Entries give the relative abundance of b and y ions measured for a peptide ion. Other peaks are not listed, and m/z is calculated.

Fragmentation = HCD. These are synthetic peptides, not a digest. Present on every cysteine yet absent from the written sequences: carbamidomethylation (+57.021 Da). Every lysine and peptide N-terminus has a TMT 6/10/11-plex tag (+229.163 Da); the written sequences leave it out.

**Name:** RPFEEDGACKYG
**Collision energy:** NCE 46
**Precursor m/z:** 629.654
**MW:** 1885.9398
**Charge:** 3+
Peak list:
193.639|13 [b1^2+]
239.103|18 [y2]
380.221|24 [b4^2+]
386.271|72 [b1]
444.742|31 [b5^2+]
502.256|100 [b6^2+]
530.767|43 [b7^2+]
566.285|13 [b8^2+]
596.361|53 [y3]
756.391|39 [y4]
759.435|26 [b4]
827.428|16 [y5]
884.450|35 [y6]
888.478|18 [b5]
999.477|12 [y7]
1003.505|82 [b6]
1060.526|34 [b7]
1131.563|19 [b8]
1291.594|20 [b9]

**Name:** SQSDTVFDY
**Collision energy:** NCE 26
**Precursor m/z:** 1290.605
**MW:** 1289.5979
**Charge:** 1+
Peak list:
317.202|4 [b1]
445.261|10 [b2]
532.293|6 [b3]
647.320|49 [b4]
748.367|34 [b5]
847.436|71 [b6]
974.410|2 [y8]
994.504|40 [b7]
1109.531|100 [b8]

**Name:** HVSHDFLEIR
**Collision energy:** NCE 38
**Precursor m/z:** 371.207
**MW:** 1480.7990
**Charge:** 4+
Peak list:
175.119|100 [y1]
184.118|6 [b1^2+]
230.801|10 [b4^3+]
269.143|8 [b5^3+]
277.168|7 [b3^2+]
288.203|100 [y2]
345.698|22 [b4^2+]
367.229|80 [b1]
403.211|95 [b5^2+]
417.246|63 [y3]
466.298|62 [b2]
530.330|22 [y4]
553.330|74 [b3]